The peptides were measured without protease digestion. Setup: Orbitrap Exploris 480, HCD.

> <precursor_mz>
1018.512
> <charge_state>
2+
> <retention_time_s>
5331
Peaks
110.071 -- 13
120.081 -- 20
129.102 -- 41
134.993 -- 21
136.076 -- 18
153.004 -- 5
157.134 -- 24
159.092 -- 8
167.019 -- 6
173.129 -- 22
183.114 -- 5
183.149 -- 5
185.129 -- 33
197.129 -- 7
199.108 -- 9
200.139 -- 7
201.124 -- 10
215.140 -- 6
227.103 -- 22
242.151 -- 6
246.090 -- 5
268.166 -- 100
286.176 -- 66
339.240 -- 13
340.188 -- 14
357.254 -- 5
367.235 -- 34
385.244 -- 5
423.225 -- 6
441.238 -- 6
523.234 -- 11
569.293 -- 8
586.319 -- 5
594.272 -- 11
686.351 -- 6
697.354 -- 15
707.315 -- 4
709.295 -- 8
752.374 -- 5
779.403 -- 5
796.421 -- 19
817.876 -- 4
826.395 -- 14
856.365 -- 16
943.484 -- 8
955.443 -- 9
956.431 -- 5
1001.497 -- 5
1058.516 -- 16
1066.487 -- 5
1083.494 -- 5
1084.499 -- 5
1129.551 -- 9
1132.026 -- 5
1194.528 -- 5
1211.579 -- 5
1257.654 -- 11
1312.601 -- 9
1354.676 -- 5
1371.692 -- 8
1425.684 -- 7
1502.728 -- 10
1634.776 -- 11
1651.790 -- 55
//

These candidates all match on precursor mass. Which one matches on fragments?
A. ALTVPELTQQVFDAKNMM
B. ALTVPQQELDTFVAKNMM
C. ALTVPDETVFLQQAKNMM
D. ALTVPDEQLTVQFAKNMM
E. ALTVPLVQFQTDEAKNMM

The answer is A. Matched b and y fragment ions: 13 for A, 7 for B, 7 for C, 7 for D and 7 for E.

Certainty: 99%
Peak identities: imm. F at 120.081, a2+ at 157.134, internal TV-CO at 173.129, internal TV-H2O at 183.114, b2+ at 185.129, internal VP at 197.129, internal PE-CO at 199.108, internal AK at 200.139, internal TV at 201.124, internal LT at 215.140, internal PE at 227.103, internal NM at 246.090, b3-H2O+ at 268.166, b3+ at 286.176, internal PEL at 340.188, b4-H2O+ at 367.235, b4+ at 385.244, y4+ at 523.234, internal PELTQ at 569.293, y5+ at 594.272, internal PELTQQ at 697.354, y6+ at 709.295, y14-NH3++ at 817.876, y14++ at 826.395, y7+ at 856.365, y8+ at 955.443, y9+ at 1083.494, y9+ iso1 at 1084.499, y10-NH3+ at 1194.528, y11+ at 1312.601, y12+ at 1425.684, y14-NH3+ at 1634.776, y14+ at 1651.790